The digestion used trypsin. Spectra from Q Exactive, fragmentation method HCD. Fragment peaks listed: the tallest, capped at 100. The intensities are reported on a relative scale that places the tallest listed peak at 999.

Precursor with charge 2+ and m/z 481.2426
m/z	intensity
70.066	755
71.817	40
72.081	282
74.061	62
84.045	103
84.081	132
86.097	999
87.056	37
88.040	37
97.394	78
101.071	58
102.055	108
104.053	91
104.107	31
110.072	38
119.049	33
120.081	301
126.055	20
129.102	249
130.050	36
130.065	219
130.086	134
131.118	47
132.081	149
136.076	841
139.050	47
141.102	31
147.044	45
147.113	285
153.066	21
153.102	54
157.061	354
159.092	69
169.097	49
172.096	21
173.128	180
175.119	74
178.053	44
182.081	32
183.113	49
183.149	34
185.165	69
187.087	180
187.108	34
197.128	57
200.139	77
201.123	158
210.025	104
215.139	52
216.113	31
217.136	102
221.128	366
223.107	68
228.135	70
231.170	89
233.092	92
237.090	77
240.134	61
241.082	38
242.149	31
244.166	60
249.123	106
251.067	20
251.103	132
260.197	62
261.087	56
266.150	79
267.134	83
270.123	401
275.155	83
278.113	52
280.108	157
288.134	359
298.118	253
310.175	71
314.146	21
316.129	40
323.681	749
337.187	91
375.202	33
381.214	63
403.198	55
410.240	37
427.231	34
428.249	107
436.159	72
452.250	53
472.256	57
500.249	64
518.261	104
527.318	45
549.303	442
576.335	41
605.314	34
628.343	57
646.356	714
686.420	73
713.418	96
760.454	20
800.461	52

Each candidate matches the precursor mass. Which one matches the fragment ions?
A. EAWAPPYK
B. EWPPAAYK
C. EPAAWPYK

B, namely EWPPAAYK. How many b and y ions does each candidate match? 2 for A, 9 for B and 2 for C.

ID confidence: 0.99
Fragment matches: {"70.066": "immonium P", "84.045": "immonium E-H2O", "84.081": "immonium K-NH3", "102.055": "a1", "129.102": "y1-H2O", "130.086": "y1-NH3", "136.076": "immonium Y", "147.113": "y1", "159.092": "immonium W", "240.134": "internal PAA", "266.150": "internal PPA", "275.155": "y5^2+", "288.134": "a2", "298.118": "b2-H2O", "310.175": "y2", "316.129": "b2", "323.681": "y6^2+", "337.187": "internal PPAA", "381.214": "y3", "403.198": "internal PAAY", "452.250": "y4", "500.249": "internal PPAAY", "549.303": "y5", "646.356": "y6"}